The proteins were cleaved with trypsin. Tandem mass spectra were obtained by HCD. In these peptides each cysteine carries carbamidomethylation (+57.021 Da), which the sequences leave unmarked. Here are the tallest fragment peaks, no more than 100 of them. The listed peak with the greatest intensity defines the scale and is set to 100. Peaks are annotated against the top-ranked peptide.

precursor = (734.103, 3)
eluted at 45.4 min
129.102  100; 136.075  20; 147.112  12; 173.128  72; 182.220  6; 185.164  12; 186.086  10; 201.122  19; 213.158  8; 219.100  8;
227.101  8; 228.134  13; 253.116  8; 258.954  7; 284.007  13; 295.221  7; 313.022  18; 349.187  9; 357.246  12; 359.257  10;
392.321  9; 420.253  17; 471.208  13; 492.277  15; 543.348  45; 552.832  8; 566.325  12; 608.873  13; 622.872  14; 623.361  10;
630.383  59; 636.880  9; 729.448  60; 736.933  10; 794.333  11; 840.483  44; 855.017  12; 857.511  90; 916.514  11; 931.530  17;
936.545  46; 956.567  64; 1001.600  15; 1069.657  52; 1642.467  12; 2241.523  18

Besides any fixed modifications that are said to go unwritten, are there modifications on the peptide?
No, there is none to report.

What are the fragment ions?
y1-H2O = 129.102 | y8 = 857.511 | a2 = 173.128 | y9 = 956.567 | y7 = 729.448 | y6 = 630.383 | y10 = 1069.657 | y18++ = 936.545 | y5 = 543.348 | y8-NH3 = 840.483 | Imm-Y = 136.075 | b2 = 201.122 | y8-H2O++ = 420.253 | b4 = 492.277 | b12++ = 622.872 | int. VQ = 228.134 | y1 = 147.112 | y17++ = 855.017 | int. VL-CO = 185.164 | b11++ = 566.325 | int. GQ = 186.086 | int. KYG = 349.187 | int. VL = 213.158

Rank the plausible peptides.
SLKYGKLGQGVLVQVSPSLVK, 0.99